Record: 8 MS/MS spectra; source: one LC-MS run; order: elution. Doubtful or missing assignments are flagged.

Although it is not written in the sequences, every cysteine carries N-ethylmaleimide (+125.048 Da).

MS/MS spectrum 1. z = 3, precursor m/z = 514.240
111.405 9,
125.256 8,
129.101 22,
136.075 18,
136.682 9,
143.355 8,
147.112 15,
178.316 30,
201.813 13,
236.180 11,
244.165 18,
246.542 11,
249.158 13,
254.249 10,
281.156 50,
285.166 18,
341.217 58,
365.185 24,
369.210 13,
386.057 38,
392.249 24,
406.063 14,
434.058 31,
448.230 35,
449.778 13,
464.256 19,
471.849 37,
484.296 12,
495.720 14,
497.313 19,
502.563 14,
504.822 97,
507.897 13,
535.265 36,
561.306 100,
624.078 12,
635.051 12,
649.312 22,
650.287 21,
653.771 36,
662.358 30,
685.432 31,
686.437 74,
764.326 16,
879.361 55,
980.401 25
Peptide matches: {"RQYSN[Deamidated]NDTPVAM[Oxidation]K": 0.70, "RQYSNN[Deamidated]DTPVAM[Oxidation]K": 0.30}
Peak labels under the best match:
- y1-H2O, 129.101
- Y immonium, 136.075
- y1, 147.112
- y5-CH4SO++, 249.158
- y5++, 281.156
- b2, 285.166
- y3, 365.185
- internal TPVA, 369.210
- b3, 448.230
- y4, 464.256
- b4, 535.265
- y5, 561.306
- b5, 650.287
- y6, 662.358
- b6, 764.326
- b7, 879.361
- b8, 980.401

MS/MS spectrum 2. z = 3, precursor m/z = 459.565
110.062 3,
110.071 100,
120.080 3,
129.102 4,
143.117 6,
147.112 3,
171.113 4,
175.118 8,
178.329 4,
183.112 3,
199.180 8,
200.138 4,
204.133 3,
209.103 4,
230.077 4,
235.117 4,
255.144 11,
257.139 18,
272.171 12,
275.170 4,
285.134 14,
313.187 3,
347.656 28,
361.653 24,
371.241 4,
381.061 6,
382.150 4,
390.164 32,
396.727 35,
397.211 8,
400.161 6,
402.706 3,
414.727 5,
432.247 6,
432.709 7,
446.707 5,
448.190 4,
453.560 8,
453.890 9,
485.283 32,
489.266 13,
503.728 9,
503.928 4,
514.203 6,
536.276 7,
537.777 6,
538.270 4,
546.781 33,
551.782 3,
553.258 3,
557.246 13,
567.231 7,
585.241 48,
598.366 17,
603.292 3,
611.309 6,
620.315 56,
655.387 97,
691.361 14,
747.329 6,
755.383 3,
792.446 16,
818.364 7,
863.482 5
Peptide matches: {"HFN[Deamidated]NAHGINVPR": 0.99}
Matched intensity: 80% | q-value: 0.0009
Peak labels:
- H immonium, 110.071
- F immonium, 120.080
- internal GI-CO, 143.117
- internal GI, 171.113
- y1, 175.118
- internal AH, 209.103
- internal N[Deamidated]N, 230.077
- y2-NH3, 255.144
- a2, 257.139
- y2, 272.171
- b2, 285.134
- b6++, 361.653
- y3, 371.241
- b3-H2O, 382.150
- b7++, 390.164
- y7++, 396.727
- b3, 400.161
- y8++, 432.247
- b8++, 446.707
- precursor-H2O+++, 453.560
- precursor-NH3+++, 453.890
- y4, 485.283
- y9++, 489.266
- b9++, 503.728
- b4, 514.203
- y10-NH3++, 538.270
- y10++, 546.781
- b10++, 553.258
- a5, 557.246
- b5-H2O, 567.231
- b5, 585.241
- y5, 598.366
- y11++, 620.315
- y6, 655.387
- y7, 792.446
- y8, 863.482

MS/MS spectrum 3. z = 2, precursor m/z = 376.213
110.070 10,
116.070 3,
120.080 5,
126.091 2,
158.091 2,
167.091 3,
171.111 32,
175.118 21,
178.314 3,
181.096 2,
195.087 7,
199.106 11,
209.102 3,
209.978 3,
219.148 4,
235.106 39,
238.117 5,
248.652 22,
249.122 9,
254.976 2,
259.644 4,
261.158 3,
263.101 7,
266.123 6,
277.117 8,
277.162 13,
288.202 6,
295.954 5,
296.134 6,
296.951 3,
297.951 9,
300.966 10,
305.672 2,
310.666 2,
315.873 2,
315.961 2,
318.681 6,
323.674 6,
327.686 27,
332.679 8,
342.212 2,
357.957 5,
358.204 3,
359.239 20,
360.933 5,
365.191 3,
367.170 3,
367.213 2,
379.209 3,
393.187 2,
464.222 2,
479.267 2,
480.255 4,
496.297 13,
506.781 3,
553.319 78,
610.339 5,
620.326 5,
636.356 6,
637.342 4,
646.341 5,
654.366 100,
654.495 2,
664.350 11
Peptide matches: {"PTGHALR": 0.99}
Matched intensity: 69% | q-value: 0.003
Peak labels:
- H immonium, 110.070
- y1-NH3, 158.091
- internal GH-CO, 167.091
- a2, 171.111
- y1, 175.118
- b2-H2O, 181.096
- internal GH, 195.087
- b2, 199.106
- internal HA, 209.102
- b3-H2O, 238.117
- y4++, 248.652
- internal GHA, 266.123
- y5++, 277.162
- y2, 288.202
- internal TGH, 296.134
- y6-H2O++, 318.681
- y6++, 327.686
- y3-NH3, 342.212
- y3, 359.239
- a4, 365.191
- internal TGHA, 367.170
- internal GHAL, 379.209
- b4, 393.187
- b5, 464.222
- y4-NH3, 479.267
- y4, 496.297
- y5, 553.319
- y6-H2O, 636.356
- y6-NH3, 637.342
- y6, 654.366

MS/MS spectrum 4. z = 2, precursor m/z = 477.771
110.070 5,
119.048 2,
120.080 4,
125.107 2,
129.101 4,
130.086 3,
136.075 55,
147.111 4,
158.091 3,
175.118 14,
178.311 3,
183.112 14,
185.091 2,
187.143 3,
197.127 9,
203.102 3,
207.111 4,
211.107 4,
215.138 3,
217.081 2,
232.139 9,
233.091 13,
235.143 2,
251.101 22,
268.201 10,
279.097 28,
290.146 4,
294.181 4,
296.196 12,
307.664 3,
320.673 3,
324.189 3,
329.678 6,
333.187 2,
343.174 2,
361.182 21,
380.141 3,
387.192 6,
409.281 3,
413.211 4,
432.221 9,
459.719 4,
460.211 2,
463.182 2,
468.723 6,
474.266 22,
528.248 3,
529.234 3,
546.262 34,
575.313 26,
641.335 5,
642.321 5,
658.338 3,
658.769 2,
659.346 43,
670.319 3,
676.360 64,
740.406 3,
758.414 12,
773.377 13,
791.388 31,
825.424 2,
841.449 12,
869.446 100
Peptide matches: {"LT[Dehydrated]VLNAEGR": 0.90}
Matched intensity: 30% | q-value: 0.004
Peak labels:
- y1-NH3, 158.091
- y1, 175.118
- b2, 197.127
- y2, 232.139
- a3, 268.201
- b3, 296.196
- y3-H2O, 343.174
- y3, 361.182
- b4, 409.281
- y4, 432.221
- y5-H2O, 528.248
- y5-NH3, 529.234
- y5, 546.262
- y6-H2O, 641.335
- y6-NH3, 642.321
- y6, 659.346
- y7-H2O, 740.406
- y7, 758.414
- y8, 841.449

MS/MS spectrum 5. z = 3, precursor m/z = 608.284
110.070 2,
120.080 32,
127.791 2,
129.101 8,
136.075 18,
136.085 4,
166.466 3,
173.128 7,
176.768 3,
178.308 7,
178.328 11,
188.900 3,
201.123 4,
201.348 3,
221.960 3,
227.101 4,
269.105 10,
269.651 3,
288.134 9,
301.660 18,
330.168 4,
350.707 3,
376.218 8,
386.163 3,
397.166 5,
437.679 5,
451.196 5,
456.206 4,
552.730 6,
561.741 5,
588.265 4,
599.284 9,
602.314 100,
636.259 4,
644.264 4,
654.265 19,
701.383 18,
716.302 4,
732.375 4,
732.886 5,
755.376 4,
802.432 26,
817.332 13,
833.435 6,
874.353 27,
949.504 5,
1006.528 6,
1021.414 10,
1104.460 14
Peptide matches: {"MHQAN[Deamidated]AYGFTVPEGATK": 0.95}
Matched intensity: 78% | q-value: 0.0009
Peak labels:
- H immonium, 110.070
- F immonium, 120.080
- y1-H2O, 129.101
- Y immonium, 136.075
- internal TV-CO, 173.128
- internal TV, 201.123
- internal PE, 227.101
- b2, 269.105
- y6++, 301.660
- y4, 376.218
- b3, 397.166
- b8++, 437.679
- internal PEGAT, 456.206
- b10-H2O++, 552.730
- b10++, 561.741
- y6, 602.314
- b6-H2O, 636.259
- b6, 654.265
- y7, 701.383
- y8, 802.432
- b7, 817.332
- b8, 874.353
- y9, 949.504
- y10, 1006.528
- b9, 1021.414
- b10-H2O, 1104.460

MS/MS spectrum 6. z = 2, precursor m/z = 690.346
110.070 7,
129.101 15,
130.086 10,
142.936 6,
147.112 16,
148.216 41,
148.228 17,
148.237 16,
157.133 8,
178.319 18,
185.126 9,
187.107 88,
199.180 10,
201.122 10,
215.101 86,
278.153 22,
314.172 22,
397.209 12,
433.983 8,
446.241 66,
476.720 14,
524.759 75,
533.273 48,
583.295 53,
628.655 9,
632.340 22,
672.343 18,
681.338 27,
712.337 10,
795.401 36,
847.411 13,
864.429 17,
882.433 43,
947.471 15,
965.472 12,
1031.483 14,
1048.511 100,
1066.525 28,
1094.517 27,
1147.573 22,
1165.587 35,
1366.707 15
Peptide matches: {"DVVTT[Dehydrated]SYVSPAMK": 0.75, "DVVTTS[Dehydrated]YVSPAMK": 0.10}
Peak labels under the best match:
- y1-H2O, 129.101
- y1-NH3, 130.086
- y1, 147.112
- a2, 187.107
- internal VT, 201.122
- b2, 215.101
- y2, 278.153
- b3, 314.172
- b4-H2O, 397.209
- y4, 446.241
- y10-H2O++, 524.759
- y5, 533.273
- y11++, 583.295
- y6, 632.340
- precursor-H2O++, 681.338
- y7, 795.401
- b8, 847.411
- y8-H2O, 864.429
- y8, 882.433
- y9-H2O, 947.471
- y9, 965.472
- y10-H2O, 1048.511
- y10, 1066.525
- y11-H2O, 1147.573
- y11, 1165.587

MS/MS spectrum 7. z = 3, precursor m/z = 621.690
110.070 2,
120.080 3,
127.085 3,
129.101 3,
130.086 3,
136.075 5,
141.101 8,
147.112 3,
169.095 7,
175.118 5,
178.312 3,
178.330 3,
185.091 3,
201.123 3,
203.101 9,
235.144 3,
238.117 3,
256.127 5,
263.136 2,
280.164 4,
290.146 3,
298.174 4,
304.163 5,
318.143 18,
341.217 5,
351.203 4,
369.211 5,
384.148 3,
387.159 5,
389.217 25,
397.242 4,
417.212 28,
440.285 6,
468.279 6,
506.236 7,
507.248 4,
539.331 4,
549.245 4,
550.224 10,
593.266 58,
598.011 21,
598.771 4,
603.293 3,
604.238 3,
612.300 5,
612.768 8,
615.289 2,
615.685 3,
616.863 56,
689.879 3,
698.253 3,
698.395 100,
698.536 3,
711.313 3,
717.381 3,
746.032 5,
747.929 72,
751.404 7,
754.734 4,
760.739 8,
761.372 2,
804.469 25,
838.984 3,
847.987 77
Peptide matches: {"APSLVYPLQAQRPPVAR": 0.90}
Matched intensity: 63% | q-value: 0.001
Peak labels:
- Y immonium, 136.075
- a2, 141.101
- b2, 169.095
- y1, 175.118
- internal PS, 185.091
- internal SL, 201.123
- internal VY-CO, 235.144
- b3-H2O, 238.117
- b3, 256.127
- internal VY, 263.136
- internal PSL-H2O, 280.164
- internal PSL, 298.174
- a4, 341.217
- b4-H2O, 351.203
- b4, 369.211
- internal PSLV, 397.242
- a5, 440.285
- b5, 468.279
- y5, 539.331
- y16+++, 598.011
- precursor-H2O+++, 615.685
- y11++, 616.863
- y12-NH3++, 689.879
- y12++, 698.395
- y13++, 747.929
- b14-NH3++, 751.404
- y14++, 804.469
- y15-H2O++, 838.984
- y15++, 847.987

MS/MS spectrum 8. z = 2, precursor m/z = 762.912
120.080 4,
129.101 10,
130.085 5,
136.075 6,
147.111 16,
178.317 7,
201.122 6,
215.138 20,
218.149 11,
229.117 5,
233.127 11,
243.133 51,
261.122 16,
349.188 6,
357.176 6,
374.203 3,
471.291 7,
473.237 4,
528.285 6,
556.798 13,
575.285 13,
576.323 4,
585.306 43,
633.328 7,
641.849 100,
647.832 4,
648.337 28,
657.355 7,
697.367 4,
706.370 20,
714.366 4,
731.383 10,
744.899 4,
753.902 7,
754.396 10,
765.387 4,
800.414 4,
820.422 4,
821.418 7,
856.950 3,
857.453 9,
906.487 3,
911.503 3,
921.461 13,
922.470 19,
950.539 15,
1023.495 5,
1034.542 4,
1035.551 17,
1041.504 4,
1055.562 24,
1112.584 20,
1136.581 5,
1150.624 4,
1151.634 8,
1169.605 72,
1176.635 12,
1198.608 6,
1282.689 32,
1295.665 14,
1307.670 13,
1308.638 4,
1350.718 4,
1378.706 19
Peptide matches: {"LEIGGPNLRPEMAK": 0.99}
Matched intensity: 70% | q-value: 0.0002
Peak labels:
- y1-H2O, 129.101
- y1-NH3, 130.085
- y1, 147.111
- y2-NH3, 201.122
- a2, 215.138
- y2, 218.149
- b2, 243.133
- y3, 349.188
- internal EIGG, 357.176
- y9++, 528.285
- y10++, 556.798
- y5, 575.285
- y11++, 585.306
- y12-NH3++, 633.328
- y12++, 641.849
- y13-H2O++, 697.367
- y13++, 706.370
- y6-NH3, 714.366
- y6, 731.383
- precursor-H2O++, 753.902
- precursor-NH3++, 754.396
- b9, 950.539
- y9, 1055.562
- y10, 1112.584
- y11, 1169.605
- b11, 1176.635
- y12, 1282.689
- b12, 1307.670
- a13, 1350.718
- b13, 1378.706

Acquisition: Species listed for the study: Yarrowia lipolytica and Rhodotorula toruloides. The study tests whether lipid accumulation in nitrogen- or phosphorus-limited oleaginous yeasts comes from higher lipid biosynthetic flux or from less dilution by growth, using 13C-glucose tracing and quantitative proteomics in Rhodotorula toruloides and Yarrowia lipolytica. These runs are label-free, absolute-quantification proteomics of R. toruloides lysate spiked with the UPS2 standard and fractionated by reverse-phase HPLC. Recorded for this sample: strain: IFO0880; material: cells; method: label-free data-dependent acquisition, Orbitrap Fusion Lumos. Proteolysis was carried out with trypsin. Ion dissociation was performed by HCD.